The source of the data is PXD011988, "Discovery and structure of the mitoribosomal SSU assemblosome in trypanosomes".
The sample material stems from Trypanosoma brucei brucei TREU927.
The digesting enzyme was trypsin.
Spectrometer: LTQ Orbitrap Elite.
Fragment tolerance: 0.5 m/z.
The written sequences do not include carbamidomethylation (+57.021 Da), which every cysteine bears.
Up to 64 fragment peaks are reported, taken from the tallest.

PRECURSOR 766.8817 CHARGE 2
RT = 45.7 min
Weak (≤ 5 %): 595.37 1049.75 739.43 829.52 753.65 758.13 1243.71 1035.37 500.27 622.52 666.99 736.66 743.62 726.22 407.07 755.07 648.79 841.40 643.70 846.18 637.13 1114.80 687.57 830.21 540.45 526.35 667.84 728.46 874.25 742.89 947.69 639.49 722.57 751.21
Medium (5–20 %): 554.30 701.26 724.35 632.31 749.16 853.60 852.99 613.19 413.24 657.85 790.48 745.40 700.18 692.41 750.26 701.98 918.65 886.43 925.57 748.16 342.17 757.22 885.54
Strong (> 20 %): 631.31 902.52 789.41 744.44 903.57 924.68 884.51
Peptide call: EAFREGVLPDEASL (prob. 99%)
Modifications: none
Molecular formula: C67H105N17O24
Precursor mass error: -1.9 ppm
Share of listed intensity explained: 55%
Protein match: Mitochondrial RNA binding complex 1 subunit domain-containing protein (Tb07.29K4.480, Q57VS6)
Measured neutral mass: 1531.749 Da
Order not shown by the fragments: E1-A2, F3-V7, P9-E11, A12-L14
Explained peaks: y6 = 631.31 | b8 = 902.52 | b7 = 789.41 | y7 = 744.44 | b8 M+1 = 903.57 | b8-H2O = 884.51 | y6 M+1 = 632.31 | y6-H2O or b11-H2O^2+ = 613.19 | b12^2+ or y12-H2O^2+ = 657.85 | b7 M+1 = 790.48 | y7 M+1 = 745.40 | b11 = 1243.71 | y12^2+ = 666.99